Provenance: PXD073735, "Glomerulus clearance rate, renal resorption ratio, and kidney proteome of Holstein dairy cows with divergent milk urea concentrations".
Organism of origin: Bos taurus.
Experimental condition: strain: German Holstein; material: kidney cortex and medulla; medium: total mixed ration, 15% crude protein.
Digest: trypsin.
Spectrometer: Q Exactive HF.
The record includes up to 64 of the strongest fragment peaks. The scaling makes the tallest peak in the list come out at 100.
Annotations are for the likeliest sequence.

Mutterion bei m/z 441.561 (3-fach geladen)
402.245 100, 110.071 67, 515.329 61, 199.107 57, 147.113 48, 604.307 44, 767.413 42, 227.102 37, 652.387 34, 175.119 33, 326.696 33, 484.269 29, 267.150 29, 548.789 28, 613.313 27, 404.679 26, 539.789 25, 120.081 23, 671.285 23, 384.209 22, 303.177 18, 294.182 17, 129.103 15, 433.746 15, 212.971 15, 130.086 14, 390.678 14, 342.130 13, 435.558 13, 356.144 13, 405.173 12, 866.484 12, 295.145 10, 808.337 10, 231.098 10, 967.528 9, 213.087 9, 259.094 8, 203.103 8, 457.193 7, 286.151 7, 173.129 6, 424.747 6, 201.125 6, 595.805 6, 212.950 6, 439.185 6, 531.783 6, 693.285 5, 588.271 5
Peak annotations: 110.071 -> immonium H, 173.129 -> int(TV-CO), 175.119 -> y1, 199.107 -> a2, 201.125 -> int(TV), 203.103 -> int(ET-CO), 213.087 -> int(ET-H2O), 227.102 -> b2, 231.098 -> int(ET), 259.094 -> int(EE), 286.151 -> y2-NH3, 303.177 -> y2, 326.696 -> y5(2+), 356.144 -> b3, 384.209 -> y6(2+), 402.245 -> y3, 404.679 -> b7(2+), 433.746 -> y7(2+), 435.558 -> precursor-H2O(3+), 439.185 -> b4-H2O, 457.193 -> b4, 484.269 -> y8(2+), 515.329 -> y4, 539.789 -> y9-H2O(2+), 548.789 -> y9(2+), 604.307 -> y10-H2O(2+), 613.313 -> y10(2+), 652.387 -> y5, 671.285 -> b6, 767.413 -> y6, 808.337 -> b7, 866.484 -> y7, 967.528 -> y8
Best candidate: PEETVDHIVQR
Estimated confidence: 99%
Modified residues: none | Calculated mass: 1321.6626 Da | Intensity explained: 78% | Backbone bonds with an ion: 10 of 10 | Protein: Sulfotransferase 1A1 (SULT1A1, P50227) | Residues: 216-226 | Observed mass: 1321.661 Da | Termini: one end was not made by the enzyme